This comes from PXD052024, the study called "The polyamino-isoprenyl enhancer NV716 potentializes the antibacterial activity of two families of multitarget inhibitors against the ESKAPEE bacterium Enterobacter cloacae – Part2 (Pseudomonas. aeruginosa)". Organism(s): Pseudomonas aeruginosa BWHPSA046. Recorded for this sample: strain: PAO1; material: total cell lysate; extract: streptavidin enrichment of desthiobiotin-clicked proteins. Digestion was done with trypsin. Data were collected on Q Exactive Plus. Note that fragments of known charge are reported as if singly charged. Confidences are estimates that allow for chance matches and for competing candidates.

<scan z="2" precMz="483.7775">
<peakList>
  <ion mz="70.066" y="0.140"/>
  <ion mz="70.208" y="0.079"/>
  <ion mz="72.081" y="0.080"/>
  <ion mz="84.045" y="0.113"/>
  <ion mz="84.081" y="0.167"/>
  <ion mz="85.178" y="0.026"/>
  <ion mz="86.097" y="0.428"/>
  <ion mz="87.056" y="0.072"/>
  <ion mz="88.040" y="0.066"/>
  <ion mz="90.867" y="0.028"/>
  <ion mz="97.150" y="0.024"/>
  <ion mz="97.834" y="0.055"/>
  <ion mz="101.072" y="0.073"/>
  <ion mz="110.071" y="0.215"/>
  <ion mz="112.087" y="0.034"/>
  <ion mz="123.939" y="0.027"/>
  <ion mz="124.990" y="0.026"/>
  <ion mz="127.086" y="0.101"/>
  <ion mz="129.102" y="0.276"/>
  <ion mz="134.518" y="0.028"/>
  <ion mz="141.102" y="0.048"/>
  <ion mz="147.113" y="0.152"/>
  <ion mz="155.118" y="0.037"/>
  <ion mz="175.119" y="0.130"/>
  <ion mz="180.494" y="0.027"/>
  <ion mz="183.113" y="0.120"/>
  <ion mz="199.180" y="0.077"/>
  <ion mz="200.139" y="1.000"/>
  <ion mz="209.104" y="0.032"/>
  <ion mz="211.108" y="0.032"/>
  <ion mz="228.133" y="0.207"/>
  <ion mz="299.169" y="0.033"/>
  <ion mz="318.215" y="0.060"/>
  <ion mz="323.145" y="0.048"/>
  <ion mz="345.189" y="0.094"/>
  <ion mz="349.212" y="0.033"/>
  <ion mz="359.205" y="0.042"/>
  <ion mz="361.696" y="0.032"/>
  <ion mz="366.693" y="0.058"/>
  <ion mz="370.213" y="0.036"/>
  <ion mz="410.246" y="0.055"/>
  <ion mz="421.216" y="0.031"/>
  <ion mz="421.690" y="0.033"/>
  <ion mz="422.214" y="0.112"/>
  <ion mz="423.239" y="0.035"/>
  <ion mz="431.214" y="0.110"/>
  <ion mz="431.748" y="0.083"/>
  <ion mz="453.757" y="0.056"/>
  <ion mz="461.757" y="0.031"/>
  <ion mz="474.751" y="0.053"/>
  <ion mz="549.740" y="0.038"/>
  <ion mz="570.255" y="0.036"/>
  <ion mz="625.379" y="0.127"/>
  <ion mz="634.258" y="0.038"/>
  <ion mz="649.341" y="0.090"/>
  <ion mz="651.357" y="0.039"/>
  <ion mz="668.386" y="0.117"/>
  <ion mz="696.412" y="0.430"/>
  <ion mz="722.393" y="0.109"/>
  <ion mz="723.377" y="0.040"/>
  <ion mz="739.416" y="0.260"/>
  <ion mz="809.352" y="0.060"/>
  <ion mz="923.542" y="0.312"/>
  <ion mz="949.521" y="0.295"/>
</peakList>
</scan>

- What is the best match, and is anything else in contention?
  NIAHNVK[Carbamyl]K
Confidence: 0.90

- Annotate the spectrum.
  72.081 [immonium V], 84.081 [immonium K-NH3], 86.097 [immonium L/I], 87.056 [a1], 110.071 [immonium H], 129.102 [y1-H2O], 147.113 [y1], 200.139 [a2], 209.104 [internal-AH], 211.108 [b2-NH3], 228.133 [b2], 299.169 [b3], 318.215 [y2], 323.145 [internal-AHN], 361.696 [y6-NH3++], 370.213 [y6++], 422.214 [internal-AHNV], 649.341 [b6], 651.357 [y5-NH3], 668.386 [y5], 722.393 [y6-NH3], 739.416 [y6]

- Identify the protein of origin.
  Pyruvate dehydrogenase E1 component (aceE, Q59637), residues 398 to 405.

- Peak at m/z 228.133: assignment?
  That's b2 at m/z 228.133, in other words the first 2 residues (NI), charge 1+.

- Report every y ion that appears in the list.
  y1, y2, y5 and y6.

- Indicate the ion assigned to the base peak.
  The signal at m/z 200.139 corresponds to a2, namely the first 2 residues (NI), charge 1+, minus CO.